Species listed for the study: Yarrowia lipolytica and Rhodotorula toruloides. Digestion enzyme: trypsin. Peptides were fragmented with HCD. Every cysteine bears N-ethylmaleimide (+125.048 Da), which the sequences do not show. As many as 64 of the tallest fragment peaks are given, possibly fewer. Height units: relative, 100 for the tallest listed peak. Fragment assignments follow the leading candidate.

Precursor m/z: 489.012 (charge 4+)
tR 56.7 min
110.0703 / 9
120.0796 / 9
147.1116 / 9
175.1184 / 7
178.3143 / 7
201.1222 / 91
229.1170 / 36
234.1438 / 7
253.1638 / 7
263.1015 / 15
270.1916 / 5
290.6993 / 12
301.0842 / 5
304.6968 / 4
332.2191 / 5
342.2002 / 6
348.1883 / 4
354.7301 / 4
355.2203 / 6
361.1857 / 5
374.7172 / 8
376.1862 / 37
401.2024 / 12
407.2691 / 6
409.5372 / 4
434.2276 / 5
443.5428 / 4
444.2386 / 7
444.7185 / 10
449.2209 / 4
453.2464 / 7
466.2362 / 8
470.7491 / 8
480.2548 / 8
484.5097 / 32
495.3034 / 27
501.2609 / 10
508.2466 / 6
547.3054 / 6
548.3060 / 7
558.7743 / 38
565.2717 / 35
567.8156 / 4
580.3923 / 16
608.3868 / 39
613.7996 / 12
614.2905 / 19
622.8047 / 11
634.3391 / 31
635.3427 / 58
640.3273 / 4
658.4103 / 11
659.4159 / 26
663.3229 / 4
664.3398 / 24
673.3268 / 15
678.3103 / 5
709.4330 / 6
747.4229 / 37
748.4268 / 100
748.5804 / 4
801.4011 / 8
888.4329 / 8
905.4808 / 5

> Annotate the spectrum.
175.1184  y1 +R
361.1857  y3 +GE
508.2466  y4 +F
565.2717  y5 +G
664.3398  y6 +V
801.4011  y7 +H
401.2024  y7^2+
888.4329  y8 +S
444.7185  y8^2+
501.2609  y9^2+ +L
558.7743  y10^2+ +D
622.8047  y11^2+ +Q
673.3268  y12^2+ +T
449.2209  y12^3+
270.1916  b2 +LR
495.3034  b5 +PAG
608.3868  b6 +L
304.6968  b6^2+
709.4330  b7 +T
355.2203  b7^2+
613.7996  y11-18^2+
614.2905  y11-17^2+
253.1638  b2-17
567.8156  b11-18^2+
580.3923  a6
484.5097  prec-18^4+
110.0703  imm. H
120.0796  imm. F

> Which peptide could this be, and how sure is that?
LRPAGLTQDLSHVGFGER, probability 99%

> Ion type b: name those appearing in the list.
b2, b5, b6 and b7.

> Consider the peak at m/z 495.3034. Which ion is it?
Identity of m/z 495.3034: b5 - the first 5 residues (LRPAG), charge 1+.

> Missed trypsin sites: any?
None were missed.

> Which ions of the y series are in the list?
y1, y3, y4, y5, y6, y7, y8, y9, y10, y11 and y12.